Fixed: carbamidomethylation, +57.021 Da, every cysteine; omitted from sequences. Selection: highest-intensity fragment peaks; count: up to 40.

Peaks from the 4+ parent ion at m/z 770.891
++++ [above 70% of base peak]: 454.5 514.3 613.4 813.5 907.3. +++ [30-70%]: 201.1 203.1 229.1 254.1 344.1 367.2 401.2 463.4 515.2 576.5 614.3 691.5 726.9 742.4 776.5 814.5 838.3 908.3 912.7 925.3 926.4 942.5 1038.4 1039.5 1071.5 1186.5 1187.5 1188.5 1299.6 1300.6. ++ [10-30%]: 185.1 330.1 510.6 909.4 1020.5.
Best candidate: VMAHSSPQSILDDVAMVLDEEAEVFIVK[+8.0142], probability 0.99
Calculated mass: 3079.5337 Da
Explained intensity: 62%
Protein's organism: Homo sapiens
Neutral mass: 3079.535 Da
Order taken from the database: V1-Q8, V14-A15, M16-V17, V27-K28
Peak assignments: 254.1 y2 | 367.2 y3 | 514.3 y4 | 613.4 y5 | 742.4 y6 | 813.5 y7 | 942.5 y8 | 1071.5 y9 | 1186.5 y10 | 1299.6 y11 | 838.3 b8 | 925.3 b9 | 463.4 b9²⁺ | 1038.4 b10 | 576.5 b11²⁺ | 691.5 b13²⁺ | 776.5 b15²⁺ | 1020.5 b10-H2O | 203.1 a2 | 510.6 b10-H2O²⁺ or y13³⁺ | 515.2 y4 iso1 | 614.3 y5 iso1 | 814.5 y7 iso1 | 926.4 b9 iso1 | 1300.6 y11 iso1

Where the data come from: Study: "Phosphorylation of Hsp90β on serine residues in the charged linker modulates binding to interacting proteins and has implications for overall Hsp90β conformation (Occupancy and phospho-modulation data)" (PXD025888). The sample is from Homo sapiens. The instrument was Orbitrap Fusion. Low-resolution MS/MS; allow 0.5 m/z on fragment masses.